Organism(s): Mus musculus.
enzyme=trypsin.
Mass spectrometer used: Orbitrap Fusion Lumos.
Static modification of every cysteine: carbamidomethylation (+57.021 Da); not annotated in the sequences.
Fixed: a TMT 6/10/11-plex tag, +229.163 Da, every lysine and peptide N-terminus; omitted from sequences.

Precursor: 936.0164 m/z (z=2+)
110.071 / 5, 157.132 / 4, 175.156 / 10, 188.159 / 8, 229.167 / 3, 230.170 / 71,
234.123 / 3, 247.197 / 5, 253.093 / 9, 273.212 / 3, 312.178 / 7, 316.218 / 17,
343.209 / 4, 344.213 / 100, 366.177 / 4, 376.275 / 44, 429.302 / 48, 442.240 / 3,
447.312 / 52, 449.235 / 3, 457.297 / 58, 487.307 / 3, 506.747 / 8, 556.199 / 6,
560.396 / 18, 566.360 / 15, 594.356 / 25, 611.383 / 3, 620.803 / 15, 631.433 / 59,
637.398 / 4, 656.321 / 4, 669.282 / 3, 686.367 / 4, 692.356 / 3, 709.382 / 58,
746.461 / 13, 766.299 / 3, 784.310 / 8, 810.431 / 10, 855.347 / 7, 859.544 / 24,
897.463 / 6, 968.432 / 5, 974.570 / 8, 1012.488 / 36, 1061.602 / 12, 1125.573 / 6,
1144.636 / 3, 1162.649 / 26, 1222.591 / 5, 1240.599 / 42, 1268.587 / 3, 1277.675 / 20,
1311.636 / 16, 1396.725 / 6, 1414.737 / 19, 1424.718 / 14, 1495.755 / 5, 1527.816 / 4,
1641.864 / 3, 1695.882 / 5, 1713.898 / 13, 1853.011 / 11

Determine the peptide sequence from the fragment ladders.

The 2+ precursor at m/z 936.0164 corresponds to a neutral mass of 1870.018 Da.

y ions, from the C-terminus, starting at water plus a proton (19.018):
y1 376.275: +357.257 = K(+229.16)
y2 447.312: +71.037 = A
y3 560.396: +113.084 = L/I
y4 631.433: +71.037 = A
y5 746.461: +115.028 = D
y6 859.544: +113.083 = L/I
y7 974.570: +115.026 = D
y8 1061.602: +87.032 = S
y9 1162.649: +101.047 = T
y10 1277.675: +115.026 = D
y11 1414.737: +137.062 = H
y12 1527.816: +113.079 = L/I
Final y -> MH+: 343.21 = N with the terminal +229.16

b series, read from the N-terminus, beginning at a proton (1.007):
b1 344.213: +343.206 = N with the terminal +229.16
b2 457.297: +113.084 = L/I
b3 594.356: +137.059 = H
b4 709.382: +115.026 = D
b5 810.431: +101.049 = T
b6 897.463: +87.032 = S
b7 1012.488: +115.025 = D
b8 1125.573: +113.085 = L/I
b9 1240.599: +115.026 = D
b10 1311.636: +71.037 = A
b11 1424.718: +113.082 = L/I
b12 1495.755: +71.037 = A
What is left from the last b ion to MH+ less water: 357.26 = K(+229.16)

The spectrum matches NIHDTSDLDAIAK, whose calculated mass is 1870.020 Da. The ladders do not distinguish L from I.

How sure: near certain
Peak labels: 110.071: Imm-H, 230.170: tag ion, 253.093: internal HD, 316.218: a1, 344.213: b1, 366.177: internal IHD, 376.275: y1, 429.302: a2, 447.312: y2, 449.235: b6^2+, 457.297: b2, 506.747: b7^2+, 560.396: y3, 566.360: a3, 594.356: b3, 620.803: b9^2+, 631.433: y4, 656.321: b10^2+, 692.356: b4-NH3, 709.382: b4, 746.461: y5, 810.431: b5, 859.544: y6, 897.463: b6, 974.570: y7, 1012.488: b7, 1061.602: y8, 1125.573: b8, 1144.636: y9-H2O, 1162.649: y9, 1222.591: b9-H2O, 1240.599: b9, 1277.675: y10, 1311.636: b10, 1396.725: y11-H2O, 1414.737: y11, 1424.718: b11, 1495.755: b12, 1527.816: y12